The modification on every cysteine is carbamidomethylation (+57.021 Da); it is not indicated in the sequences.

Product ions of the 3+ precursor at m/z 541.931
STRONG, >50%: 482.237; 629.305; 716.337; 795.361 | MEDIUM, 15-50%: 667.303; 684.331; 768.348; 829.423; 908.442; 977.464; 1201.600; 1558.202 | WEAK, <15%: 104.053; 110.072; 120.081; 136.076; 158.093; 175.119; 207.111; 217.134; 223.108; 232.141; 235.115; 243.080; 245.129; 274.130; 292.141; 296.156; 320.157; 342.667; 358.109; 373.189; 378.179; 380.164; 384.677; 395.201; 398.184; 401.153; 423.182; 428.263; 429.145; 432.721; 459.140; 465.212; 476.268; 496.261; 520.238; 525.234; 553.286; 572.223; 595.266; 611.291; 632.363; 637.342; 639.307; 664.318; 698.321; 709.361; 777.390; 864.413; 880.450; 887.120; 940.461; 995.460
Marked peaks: Imm-M (104.053), Imm-H (110.072), Imm-F (120.081), Imm-Y (136.076), y1-NH3 (158.093), y1 (175.119), int. PF-CO (217.134), y2 (232.141), int. PF (245.129), int. GPH (292.141), int. PFQ (373.189), y3-NH3 (378.179), y3 (395.201), b7++ (398.184), b4 (423.182), y4-NH3 (465.212), y4 (482.237), b5 (520.238), y5-H2O (611.291), y5 (629.305), a6 (639.307), b6 (667.303), y6-H2O (698.321), y12-H2O++ (709.361), y6 (716.337), b7 (795.361), y7 (829.423), a8 (880.450), b8 (908.442), y8-NH3 (940.461), b9-H2O (977.464), y10 (1201.600)
Assignment: MGPHPFQLSFSYGR [high, 99%]
Matched intensity: 77% | Bonds covered: 10 of 13 | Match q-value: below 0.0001 | Protein: Fructose-bisphosphate aldolase 1 (ald-1, Q8I8I2) | Position in protein: 291-304 | Taxon: Toxoplasma gondii | Stretches of unproven order: M1-H4

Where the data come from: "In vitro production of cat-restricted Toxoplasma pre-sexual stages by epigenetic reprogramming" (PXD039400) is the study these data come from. The study's record names Homo sapiens and Toxoplasma gondii RH. Experimental condition: strain: RH AP2XII-1 mAID / AP2XI-2 mAID; material: infected human foreskin fibroblast cells; genotype: AP2XII-1 and AP2XI-2 conditional double knockdown (auxin-inducible degron); treatment: indole-3-acetic acid (AP2 depletion); time: 48 h; medium: DMEM with 10% fetal bovine serum. Protease used: trypsin. The mass spectrometer was Q Exactive HF.